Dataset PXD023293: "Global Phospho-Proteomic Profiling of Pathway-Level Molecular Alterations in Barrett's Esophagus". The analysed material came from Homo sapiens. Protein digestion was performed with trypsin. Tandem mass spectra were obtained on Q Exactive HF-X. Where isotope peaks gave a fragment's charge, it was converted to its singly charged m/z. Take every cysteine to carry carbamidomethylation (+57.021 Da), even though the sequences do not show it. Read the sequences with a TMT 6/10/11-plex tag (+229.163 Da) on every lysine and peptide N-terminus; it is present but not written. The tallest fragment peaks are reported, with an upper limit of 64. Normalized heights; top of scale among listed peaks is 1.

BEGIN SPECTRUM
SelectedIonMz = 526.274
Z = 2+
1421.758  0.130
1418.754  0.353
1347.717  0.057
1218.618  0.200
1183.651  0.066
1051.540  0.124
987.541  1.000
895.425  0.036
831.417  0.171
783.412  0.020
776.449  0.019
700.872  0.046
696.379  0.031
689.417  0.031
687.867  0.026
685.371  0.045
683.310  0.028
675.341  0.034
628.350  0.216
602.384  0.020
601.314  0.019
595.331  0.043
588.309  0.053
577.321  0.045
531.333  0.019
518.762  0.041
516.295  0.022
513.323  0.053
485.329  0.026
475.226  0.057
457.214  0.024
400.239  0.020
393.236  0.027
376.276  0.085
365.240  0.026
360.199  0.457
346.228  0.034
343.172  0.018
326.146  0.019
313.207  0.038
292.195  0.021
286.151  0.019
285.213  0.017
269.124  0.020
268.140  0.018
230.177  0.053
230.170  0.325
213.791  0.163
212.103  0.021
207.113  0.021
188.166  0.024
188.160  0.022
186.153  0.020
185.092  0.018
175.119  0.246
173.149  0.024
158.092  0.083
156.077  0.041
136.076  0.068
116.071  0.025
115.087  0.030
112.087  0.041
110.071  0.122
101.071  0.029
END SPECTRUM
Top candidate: M(ox)SLN(deam)GQR, 99%
Modified residues: oxidation on M1 and deamidation on N4
Theoretical neutral mass: 1050.5331 Da
Matched intensity: 36%
Backbone bonds with an ion: 5 of 6
Protein: Insulin-like growth factor-binding protein 2 (IGFBP2, P18065)
Position in protein: 274-280
Taxon: Homo sapiens
Matched peaks: 175.119: y1 | 360.199: y3 | 475.226: y4 | 588.309: y5 | 675.341: y6 | 577.321: b3 | 158.092: y1-NH3 | 286.151: y2-NH3 | 343.172: y3-NH3 | 457.214: y4-H2O | 400.239: b2-CH4SO | 513.323: b3-CH4SO | 628.350: b4-CH4SO | 685.371: b5-CH4SO | 1051.540: prec | 101.071: Imm-Q | 112.087: Imm-R-NH3 | 230.170: tag ion